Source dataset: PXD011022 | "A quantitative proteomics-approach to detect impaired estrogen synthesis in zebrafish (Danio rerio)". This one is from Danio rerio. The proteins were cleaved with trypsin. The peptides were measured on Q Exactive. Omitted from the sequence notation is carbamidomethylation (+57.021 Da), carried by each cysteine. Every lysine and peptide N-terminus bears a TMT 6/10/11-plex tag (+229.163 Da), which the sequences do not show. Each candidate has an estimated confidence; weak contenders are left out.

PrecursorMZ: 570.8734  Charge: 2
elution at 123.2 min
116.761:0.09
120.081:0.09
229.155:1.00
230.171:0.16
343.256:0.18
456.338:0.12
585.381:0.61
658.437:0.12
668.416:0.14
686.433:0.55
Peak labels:
- 229.155: y2
- 230.171: cleaved tag
- 343.256: b1
- 456.338: b2
- 585.381: b3
- 658.437: a4
- 668.416: b4-H2O
- 686.433: b4
Likeliest peptide: LLETLLPL 99%
Mods: only the fixed ones; Calculated monoisotopic mass: 1139.7369 Da; Cleavages seen: 5 of 7; From protein: Fatty acid synthase (fasn, A0AC58GYB1); Organism: Danio rerio; Neutral mass: 1139.732 Da; Termini: one end was not made by the enzyme; Order not shown by the fragments: P7-L8